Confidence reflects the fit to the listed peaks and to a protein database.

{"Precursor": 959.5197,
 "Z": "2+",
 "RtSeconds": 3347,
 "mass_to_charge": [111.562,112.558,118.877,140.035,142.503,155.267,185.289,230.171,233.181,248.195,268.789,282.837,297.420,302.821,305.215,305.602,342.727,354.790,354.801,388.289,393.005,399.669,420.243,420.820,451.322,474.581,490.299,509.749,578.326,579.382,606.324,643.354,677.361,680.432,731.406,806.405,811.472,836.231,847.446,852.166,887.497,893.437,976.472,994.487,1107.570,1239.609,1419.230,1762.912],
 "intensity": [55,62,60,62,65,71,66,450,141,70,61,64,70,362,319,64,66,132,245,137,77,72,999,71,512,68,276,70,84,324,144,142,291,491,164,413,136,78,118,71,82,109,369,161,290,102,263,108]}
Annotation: 305.215 cleaved tag, 420.243 b1, 451.322 y1, 578.326 a2, 579.382 y2, 606.324 b2, 677.361 b3, 680.432 y3, 806.405 b4, 811.472 y4, 893.437 b5, 976.472 b6-H2O, 994.487 b6, 1107.570 b7
Shortlist: {"(+304.21)-DWAESTLMTQK(+304.21)": "99%"}
Elemental formula: C72[13C]14H138N16[15N]4O26S; Precursor error: +4.5 ppm; Cleavages seen: 10 of 10; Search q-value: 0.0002; Species: Mus musculus; Precursor neutral mass: 1917.025 Da; Order not shown by the fragments: none

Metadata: Organism: Mus musculus. Sample conditions: run type: fraction series; material: white adipose tissue; fraction: basic pH reverse phase fraction 34. The protease here was trypsin. Instrument used: Q Exactive HF. Fragmentation used: HCD.